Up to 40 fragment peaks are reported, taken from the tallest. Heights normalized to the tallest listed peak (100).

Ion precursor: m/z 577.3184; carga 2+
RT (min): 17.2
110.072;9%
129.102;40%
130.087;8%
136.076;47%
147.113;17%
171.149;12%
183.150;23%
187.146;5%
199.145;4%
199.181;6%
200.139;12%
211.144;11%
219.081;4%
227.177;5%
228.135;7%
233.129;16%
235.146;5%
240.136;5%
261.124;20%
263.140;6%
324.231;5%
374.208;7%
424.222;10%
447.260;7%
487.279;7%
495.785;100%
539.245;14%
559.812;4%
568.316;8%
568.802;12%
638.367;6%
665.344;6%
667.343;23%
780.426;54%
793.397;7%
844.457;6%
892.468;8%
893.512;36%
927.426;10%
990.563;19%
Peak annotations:
mz,ion
147.113,y1 +K
424.222,y3 +NY
539.245,y4 +D
667.343,y5 +K
780.426,y6 +L
893.512,y7 +I
447.260,y7 2+
990.563,y8 +P
495.785,y8 2+
261.124,b2 +YP
374.208,b3 +I
844.457,b7
129.102,y1-H2O
130.087,y1-NH3
233.129,a2
568.316,precursor-H2O 2+
568.802,precursor-NH3 2+
183.150,int(PI-CO)
199.181,int(IL-CO)
211.144,int(PI)
227.177,int(IL)
324.231,int(PIL)
136.076,immonium Y
Proposed peptide: YPILKDNYK [0.99]
PTMs: none
Calculated mass: 1152.6179 Da
Matched intensity: 81%
Bond coverage: 8 of 8
Protein: Replication protein A (rpa, Q6LYF9)
Position in protein: 167-175
Species: Methanococcus maripaludis
Stretches of unproven order: none

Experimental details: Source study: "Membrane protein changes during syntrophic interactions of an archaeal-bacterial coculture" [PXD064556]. Species listed for the study: Nitratidesulfovibrio vulgaris str. Hildenborough and Methanococcus maripaludis S2. Protease for the digest: trypsin. Setup: Orbitrap Exploris 480, HCD.